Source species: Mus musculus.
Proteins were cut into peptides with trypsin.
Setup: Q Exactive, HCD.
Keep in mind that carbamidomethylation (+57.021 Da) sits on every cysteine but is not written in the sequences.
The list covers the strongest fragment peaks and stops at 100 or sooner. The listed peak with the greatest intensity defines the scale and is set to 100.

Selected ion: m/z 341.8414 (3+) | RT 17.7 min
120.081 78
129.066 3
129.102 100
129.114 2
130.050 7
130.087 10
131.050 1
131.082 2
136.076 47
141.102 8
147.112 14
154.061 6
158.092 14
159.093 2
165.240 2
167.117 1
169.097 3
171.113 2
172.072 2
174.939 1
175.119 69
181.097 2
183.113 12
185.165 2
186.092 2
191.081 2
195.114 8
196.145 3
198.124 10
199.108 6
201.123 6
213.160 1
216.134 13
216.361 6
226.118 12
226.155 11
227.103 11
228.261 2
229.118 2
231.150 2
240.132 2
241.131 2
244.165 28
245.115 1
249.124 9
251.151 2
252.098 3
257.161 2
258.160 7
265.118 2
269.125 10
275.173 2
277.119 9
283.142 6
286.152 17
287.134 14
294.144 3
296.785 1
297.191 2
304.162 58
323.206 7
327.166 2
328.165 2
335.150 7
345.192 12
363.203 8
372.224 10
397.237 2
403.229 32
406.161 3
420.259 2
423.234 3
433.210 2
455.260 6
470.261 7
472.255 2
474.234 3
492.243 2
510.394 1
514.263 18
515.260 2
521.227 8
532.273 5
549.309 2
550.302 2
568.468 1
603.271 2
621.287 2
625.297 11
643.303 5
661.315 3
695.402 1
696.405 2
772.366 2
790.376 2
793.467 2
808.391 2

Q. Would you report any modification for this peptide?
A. None.

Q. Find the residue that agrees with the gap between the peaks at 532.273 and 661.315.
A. The residue matching the gap of 129.042 is glutamate (E), residue mass 129.043.

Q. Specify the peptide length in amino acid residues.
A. Number of residues: 8.

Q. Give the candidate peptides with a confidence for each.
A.
1. SKFEEVER (prob. 99%)

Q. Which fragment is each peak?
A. 175.119 [y1 +R], 304.162 [y2 +E], 403.229 [y3 +V], 532.273 [y4 +E], 661.315 [y5 +E], 808.391 [y6 +F], 216.134 [b2 +SK], 363.203 [b3 +F], 492.243 [b4 +E], 621.287 [b5 +E], 158.092 [y1-NH3], 286.152 [y2-H2O], 287.134 [y2-NH3], 514.263 [y4-H2O], 643.303 [y5-H2O], 790.376 [y6-H2O], 198.124 [b2-H2O], 199.108 [b2-NH3], 345.192 [b3-H2O], 474.234 [b4-H2O], 603.271 [b5-H2O], 201.123 [internal EV-CO], 229.118 [internal EV], 249.124 [internal FE-CO], 277.119 [internal FE], 406.161 [internal FEE], 120.081 [immonium F], 129.114 [immonium R]

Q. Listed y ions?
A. y1, y2, y3, y4, y5 and y6.

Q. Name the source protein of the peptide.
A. Glucosidase 2 subunit beta (Prkcsh, O08795), residues 368 to 375.